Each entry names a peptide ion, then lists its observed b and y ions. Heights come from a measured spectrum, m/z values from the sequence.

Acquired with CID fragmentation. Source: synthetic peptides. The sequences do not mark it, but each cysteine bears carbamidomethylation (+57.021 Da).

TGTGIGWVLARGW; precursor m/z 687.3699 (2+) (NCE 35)
260.124/10 <b3>
262.119/80 <y2>
317.146/20 <b4>
418.220/280 <y3>
430.230/170 <b5>
487.251/30 <b6>
489.257/410 <y4>
529.301/20 <y9++>
556.814/200 <b11++>
557.811/90 <y10++>
585.325/150 <b12++>
602.341/550 <y5>
608.335/140 <y11++>
636.846/80 <y12++>
673.330/40 <b7>
701.409/500 <y6>
772.399/100 <b8>
885.483/130 <b9>
887.489/330 <y7>
944.510/1000 <y8>
956.520/90 <b10>
1057.594/70 <y9>
1112.621/210 <b11>
1114.616/90 <y10>
1169.643/50 <b12>

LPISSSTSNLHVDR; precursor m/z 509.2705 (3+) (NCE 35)
175.119/47 <y1>
211.144/163 <b2>
263.640/47 <y4++>
290.146/47 <y2>
324.228/70 <b3>
389.214/93 <y3>
411.260/23 <b4>
420.720/23 <y7++>
498.292/47 <b5>
514.760/70 <y9++>
526.273/140 <y4>
558.276/186 <y10++>
569.299/70 <b11++>
601.792/768 <y11++>
639.357/23 <y5>
658.334/1000 <y12++>
676.346/70 <b13++>
706.860/326 <y13++>
840.432/23 <y7>
887.447/23 <b9>

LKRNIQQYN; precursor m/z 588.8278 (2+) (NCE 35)
242.186/16 <b2>
296.124/82 <y2>
377.240/16 <b6++>
398.287/49 <b3>
424.183/82 <y3>
441.269/82 <b7++>
468.238/16 <y7++>
512.330/33 <b4>
522.801/1000 <b8++>
532.286/131 <y8++>
552.241/66 <y4>
625.414/148 <b5>
753.473/295 <b6>
779.368/33 <y6>
881.532/229 <b7>
935.469/66 <y7>
1044.595/33 <b8>

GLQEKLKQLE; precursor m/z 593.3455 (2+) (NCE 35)
171.113/30 <b2>
261.145/260 <y2>
299.171/130 <b3>
379.742/10 <y6++>
389.203/130 <y3>
399.248/20 <b7++>
428.214/190 <b4>
463.277/300 <b8++>
508.293/320 <y8++>
517.298/390 <y4>
519.819/1000 <b9++>
556.309/140 <b5>
564.835/60 <y9++>
630.382/310 <y5>
669.393/480 <b6>
758.477/320 <y6>
797.488/370 <b7>
887.520/350 <y7>
925.547/310 <b8>
1015.578/80 <y8>
1038.631/40 <b9>

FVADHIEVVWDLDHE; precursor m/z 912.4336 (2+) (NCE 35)
285.119/130 <y2>
400.146/100 <y3>
433.208/40 <b4>
513.230/270 <y4>
570.267/270 <b5>
571.262/60 <y9++>
627.804/10 <y10++>
628.257/320 <y5>
656.322/60 <b11++>
683.351/460 <b6>
696.333/380 <y11++>
753.847/170 <y12++>
770.378/20 <b13++>
789.365/550 <y13++>
812.394/400 <b7>
814.337/690 <y6>
838.899/750 <y14++>
1010.531/660 <b9>
1012.473/390 <y8>
1141.516/1000 <y9>
1196.610/250 <b10>
1254.600/490 <y10>
1311.637/330 <b11>
1391.659/180 <y11>
1424.721/170 <b12>
1506.686/50 <y12>
1539.748/340 <b13>
1577.723/80 <y13>

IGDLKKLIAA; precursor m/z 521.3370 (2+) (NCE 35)
161.092/30 <y2>
171.113/40 <b2>
258.181/20 <y5++>
274.176/30 <y3>
286.140/230 <b3>
378.771/150 <y7++>
384.753/60 <b7++>
387.260/10 <y4>
399.224/90 <b4>
436.284/280 <y8++>
441.295/430 <b8++>
464.795/520 <y9++>
476.813/1000 <b9++>
515.355/130 <y5>
527.319/20 <b5>
643.450/140 <y6>
655.414/60 <b6>
756.534/100 <y7>
768.498/170 <b7>
871.561/30 <y8>
881.582/270 <b8>
928.583/20 <y9>

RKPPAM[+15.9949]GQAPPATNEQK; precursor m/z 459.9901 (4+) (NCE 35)
310.156/20 <y5++>
350.855/170 <b10+++>
383.206/70 <b11+++>
394.201/20 <y7++>
406.885/60 <b12+++>
440.568/30 <b13+++>
441.734/50 <b8++>
442.727/110 <y8++>
477.253/1000 <b9++>
518.257/20 <y4>
521.596/10 <b15+++>
525.779/60 <b10++>
609.824/40 <b12++>
619.305/60 <y5>
690.342/40 <y6>
787.394/90 <y7>

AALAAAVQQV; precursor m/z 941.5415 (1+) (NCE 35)
327.203/20 <b4>
374.203/20 <y3>
398.240/60 <b5>
469.277/170 <b6>
473.272/30 <y4>
544.309/40 <y5>
568.345/550 <b7>
615.346/60 <y6>
686.383/30 <y7>
696.404/300 <b8>
799.467/60 <y8>
824.462/1000 <b9>
870.504/30 <y9>

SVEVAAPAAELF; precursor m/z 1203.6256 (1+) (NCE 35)
557.293/50 <b6>
647.340/1000 <y6>
654.346/20 <b7>
718.377/320 <y7>
725.383/50 <b8>
789.414/80 <y8>
796.420/220 <b9>
888.483/60 <y9>
925.463/610 <b10>
1017.525/90 <y10>
1038.547/940 <b11>

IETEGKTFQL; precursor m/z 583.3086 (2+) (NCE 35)
243.134/460 <b2>
260.160/120 <y2>
344.182/120 <b3>
407.229/80 <y3>
411.721/20 <y7++>
453.732/260 <b8++>
462.245/270 <y8++>
473.224/160 <b4>
508.277/540 <y4>
517.761/900 <b9++>
526.767/150 <y9++>
530.246/100 <b5>
636.372/50 <y5>
658.341/190 <b6>
693.393/310 <y6>
759.388/80 <b7>
822.436/180 <y7>
906.457/260 <b8>
923.483/1000 <y8>
1034.515/130 <b9>
1052.526/30 <y9>

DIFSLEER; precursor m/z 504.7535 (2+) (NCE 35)
175.119/10 <y1>
229.118/280 <b2>
304.162/50 <y2>
376.187/130 <b3>
390.698/250 <y6++>
433.204/190 <y3>
463.219/60 <b4>
546.288/110 <y4>
576.303/40 <b5>
633.320/330 <y5>
705.345/30 <b6>
780.389/1000 <y6>
834.388/10 <b7>

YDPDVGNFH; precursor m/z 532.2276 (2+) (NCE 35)
279.098/170 <b2>
376.150/20 <b3>
393.182/1000 <y7++>
417.188/20 <y3>
450.696/30 <y8++>
474.210/100 <y4>
491.177/10 <b4>
573.278/40 <y5>
590.246/60 <b5>
688.305/20 <y6>
785.358/410 <y7>